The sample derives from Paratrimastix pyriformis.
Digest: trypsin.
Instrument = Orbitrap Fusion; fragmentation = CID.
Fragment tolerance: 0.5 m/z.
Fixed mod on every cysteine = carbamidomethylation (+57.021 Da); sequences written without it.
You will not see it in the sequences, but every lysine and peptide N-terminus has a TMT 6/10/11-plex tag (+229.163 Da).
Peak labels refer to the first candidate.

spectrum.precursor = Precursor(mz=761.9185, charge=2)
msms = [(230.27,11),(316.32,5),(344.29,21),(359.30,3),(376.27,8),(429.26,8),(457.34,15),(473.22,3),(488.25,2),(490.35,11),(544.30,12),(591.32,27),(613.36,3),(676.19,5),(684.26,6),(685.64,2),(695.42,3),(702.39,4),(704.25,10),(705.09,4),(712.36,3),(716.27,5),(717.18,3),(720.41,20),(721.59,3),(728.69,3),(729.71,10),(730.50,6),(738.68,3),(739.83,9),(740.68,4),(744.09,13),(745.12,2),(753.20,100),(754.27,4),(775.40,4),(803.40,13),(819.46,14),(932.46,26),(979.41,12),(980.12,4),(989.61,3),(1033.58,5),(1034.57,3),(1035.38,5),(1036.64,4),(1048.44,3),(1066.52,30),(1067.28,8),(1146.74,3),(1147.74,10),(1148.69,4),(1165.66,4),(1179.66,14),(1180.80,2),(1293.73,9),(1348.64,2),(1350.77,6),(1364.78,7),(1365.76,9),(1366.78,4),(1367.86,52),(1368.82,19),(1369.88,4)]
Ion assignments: a1 (316.32), b1 (344.29), y1-NH3 (359.30), y1 (376.27), a2 (429.26), b2 (457.34), y2-NH3 (473.22), y2 (490.35), b3 (544.30), y3 (591.32), y4-H2O (702.39), b4 (704.25), b4 iso1 (705.09), y4 (720.41), y4 iso1 (721.59), parent-H2O^2 (753.20), a5 (775.40), b5 (803.40), y5 (819.46), b6 (932.46), y6 (979.41), b7 (1033.58), b7 iso1 (1034.57), y7-H2O (1048.44), y7 (1066.52), b8 (1147.74), b8 iso1 (1148.69), y8 (1179.66), y8 iso1 (1180.80)
ID: NLSCVETNK, probability 0.99
Elemental formula: C58[13C]8H113N15[15N]2O21S | Precursor mass error: -0.1 ppm | Explained intensity: 62% | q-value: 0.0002 | Residues whose order the peaks leave open: none